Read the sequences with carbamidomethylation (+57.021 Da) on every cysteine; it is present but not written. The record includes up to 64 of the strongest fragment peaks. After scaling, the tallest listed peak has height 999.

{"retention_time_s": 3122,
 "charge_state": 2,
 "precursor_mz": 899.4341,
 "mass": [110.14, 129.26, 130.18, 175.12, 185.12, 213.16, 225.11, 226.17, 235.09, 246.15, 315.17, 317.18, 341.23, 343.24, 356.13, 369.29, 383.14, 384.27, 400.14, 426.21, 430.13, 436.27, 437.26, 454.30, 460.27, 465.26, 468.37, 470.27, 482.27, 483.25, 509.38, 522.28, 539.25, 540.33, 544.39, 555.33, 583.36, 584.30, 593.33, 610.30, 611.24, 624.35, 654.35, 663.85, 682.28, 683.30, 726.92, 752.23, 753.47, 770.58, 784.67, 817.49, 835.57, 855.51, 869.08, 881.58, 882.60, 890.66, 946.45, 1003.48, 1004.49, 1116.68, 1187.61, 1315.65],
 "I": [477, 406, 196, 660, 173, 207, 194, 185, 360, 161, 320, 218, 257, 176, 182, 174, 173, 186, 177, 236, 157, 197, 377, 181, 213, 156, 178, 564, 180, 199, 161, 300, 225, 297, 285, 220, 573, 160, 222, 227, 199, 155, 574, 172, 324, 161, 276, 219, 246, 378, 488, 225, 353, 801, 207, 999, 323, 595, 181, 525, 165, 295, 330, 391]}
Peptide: EESHGAALGEEEVALTR 99%
Matched intensity: 35%
Cleavages seen: 11 of 16
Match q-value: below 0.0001
Neutral mass: 1796.854 Da
Residues whose order the peaks leave open: E11-V13, A14-T16
Annotation:
ion	m/z
y(1)	175.12
y(4)	460.27
y(7)	817.49
y(8)	946.45
y(9)	1003.48
y(10)	1116.68
y(11)	1187.61
y(13)	1315.65
y(14)²⁺	726.92
y(15)²⁺	770.58
b(4)	483.25
b(5)	540.33
b(6)	611.24
b(7)	682.28
b(4)-H2O	465.26
b(5)-H2O	522.28
b(6)-H2O	593.33
precursor-H2O²⁺	890.66
immonium H	110.14
b(7) M+1	683.30
y(9) M+1	1004.49

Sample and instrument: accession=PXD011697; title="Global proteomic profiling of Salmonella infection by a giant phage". The origin of the sample is Salmonella phage SPN3US. The enzyme used for digestion was trypsin. Data acquired on Orbitrap Fusion Lumos. Low-resolution MS/MS; allow 0.5 m/z on fragment masses.